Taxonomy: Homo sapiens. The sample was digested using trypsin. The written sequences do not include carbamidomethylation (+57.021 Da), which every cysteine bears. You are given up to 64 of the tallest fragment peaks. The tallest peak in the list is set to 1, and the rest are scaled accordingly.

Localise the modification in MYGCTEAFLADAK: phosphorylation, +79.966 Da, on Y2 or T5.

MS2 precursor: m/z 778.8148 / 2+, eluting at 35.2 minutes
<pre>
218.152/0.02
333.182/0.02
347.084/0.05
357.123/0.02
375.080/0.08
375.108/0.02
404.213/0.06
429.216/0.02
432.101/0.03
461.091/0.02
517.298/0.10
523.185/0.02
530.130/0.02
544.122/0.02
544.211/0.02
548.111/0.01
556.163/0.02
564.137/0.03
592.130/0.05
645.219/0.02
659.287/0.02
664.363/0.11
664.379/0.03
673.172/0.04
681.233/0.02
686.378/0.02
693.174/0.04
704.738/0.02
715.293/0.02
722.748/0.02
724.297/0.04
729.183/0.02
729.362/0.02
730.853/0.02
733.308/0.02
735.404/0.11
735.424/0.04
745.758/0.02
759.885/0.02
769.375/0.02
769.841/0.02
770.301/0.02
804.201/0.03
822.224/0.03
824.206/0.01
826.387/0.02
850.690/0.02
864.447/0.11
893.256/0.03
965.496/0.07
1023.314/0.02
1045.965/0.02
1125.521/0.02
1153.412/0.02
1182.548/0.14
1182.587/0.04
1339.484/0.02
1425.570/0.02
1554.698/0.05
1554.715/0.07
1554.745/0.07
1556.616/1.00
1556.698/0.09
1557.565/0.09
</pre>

The residue carrying it is Y2: MY(ph)GCTEAFLADAK. Modification at Y2 explains b2 at 375.080, y9 at 965.496 and y11 at 1182.548; modification at T5 does not.

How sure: 99%
Fragment annotation: y2 = 218.152, y3 = 333.182, a2 = 347.084, b2 = 375.080, y4 = 404.213, b3 = 432.101, internal-Y(ph)GC = 461.091, y5 = 517.298, a4 = 564.137, b4 = 592.130, y6 = 664.363, b5 = 693.174, y7 = 735.404, prec-NH3 2+ = 770.301, b6-H2O = 804.201, b6 = 822.224, y8 = 864.447, b7 = 893.256, y9 = 965.496, y10 = 1125.521, b9 = 1153.412, y11 = 1182.548, b11 = 1339.484, y12 = 1425.570, prec = 1556.616